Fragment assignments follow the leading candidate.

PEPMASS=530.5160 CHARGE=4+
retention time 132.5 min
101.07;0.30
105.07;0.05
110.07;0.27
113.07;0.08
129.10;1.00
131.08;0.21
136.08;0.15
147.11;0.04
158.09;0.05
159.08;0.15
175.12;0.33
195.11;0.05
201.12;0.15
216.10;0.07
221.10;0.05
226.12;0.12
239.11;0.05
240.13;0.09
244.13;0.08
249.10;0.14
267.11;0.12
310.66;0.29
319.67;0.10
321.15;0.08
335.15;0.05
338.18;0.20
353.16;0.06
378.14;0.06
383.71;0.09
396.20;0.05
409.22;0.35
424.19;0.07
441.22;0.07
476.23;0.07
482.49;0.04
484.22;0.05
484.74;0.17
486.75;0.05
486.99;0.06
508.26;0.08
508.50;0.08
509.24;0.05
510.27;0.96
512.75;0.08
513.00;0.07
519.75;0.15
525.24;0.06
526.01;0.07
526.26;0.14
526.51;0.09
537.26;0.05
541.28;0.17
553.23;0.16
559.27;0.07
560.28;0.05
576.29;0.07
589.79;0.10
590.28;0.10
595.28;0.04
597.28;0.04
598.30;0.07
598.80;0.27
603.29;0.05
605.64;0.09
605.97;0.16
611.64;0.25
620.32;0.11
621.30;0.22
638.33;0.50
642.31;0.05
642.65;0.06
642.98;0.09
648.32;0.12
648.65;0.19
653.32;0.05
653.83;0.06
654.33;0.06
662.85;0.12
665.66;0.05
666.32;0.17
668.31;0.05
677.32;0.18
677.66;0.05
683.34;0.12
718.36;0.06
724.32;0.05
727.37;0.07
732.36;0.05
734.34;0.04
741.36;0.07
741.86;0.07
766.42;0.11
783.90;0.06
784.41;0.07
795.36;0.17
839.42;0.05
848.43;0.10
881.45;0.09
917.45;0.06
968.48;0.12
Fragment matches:
y1: 175.12
y2: 338.18
y3: 409.22
y4: 510.27
y5: 638.33
y5^2+: 319.67
y6: 766.42
y6^2+: 383.71
y7: 881.45
y7^2+: 441.22
y8: 968.48
y8^2+: 484.74
y9^2+: 541.28
y10^2+: 598.80
y11^2+: 662.85
y12^2+: 727.37
y13^2+: 783.90
y14^2+: 848.43
y15^3+: 611.64
y16^3+: 654.33
y17^3+: 683.34
y17^4+: 512.75
b2: 159.08
b4: 424.19
b5: 553.23
b6: 666.32
b7: 795.36
b9^2+: 519.75
b10^2+: 576.29
b12^2+: 677.32
b13^2+: 741.36
b14^3+: 537.26
y1-17: 158.09
y2-17: 321.15
y5-17: 621.30
y5-18^2+: 310.66
y8-17^2+: 476.23
y10-18^2+: 589.79
y10-17^2+: 590.28
y12-18^2+: 718.36
y14-18^2+: 839.42
b12-18^2+: 668.31
b13-18^2+: 732.36
a2: 131.08
a4: 396.20
prec-18^4+: 526.01
prec-17^4+: 526.26
int LS: 201.12
int SQ: 216.10
int HE-28: 239.11
int KD: 244.13
int HE-18: 249.10
int HE: 267.11
int SQH-18: 335.15
int SQH: 353.16
int HELE: 509.24
Q immonium: 101.07
H immonium: 110.07
Y immonium: 136.08
y17^4+ isotope: 513.00
prec-17^4+ isotope: 526.51
b13^2+ isotope: 741.86
y13^2+ isotope: 784.41
Call: ASQHELEKDLSDKQTAYR - near certain
Mods: none; Theoretical neutral mass: 2118.0342 Da; Precursor mass error: +0.3 ppm; Intensity explained: 72%; Order not shown by the fragments: none

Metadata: The biological source of the sample is Homo sapiens. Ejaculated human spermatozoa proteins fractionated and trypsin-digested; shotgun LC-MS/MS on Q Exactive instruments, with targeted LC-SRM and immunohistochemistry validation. Recorded for this sample: material: ejaculated spermatozoa. For digestion, trypsin was used. Peptides were fragmented with HCD.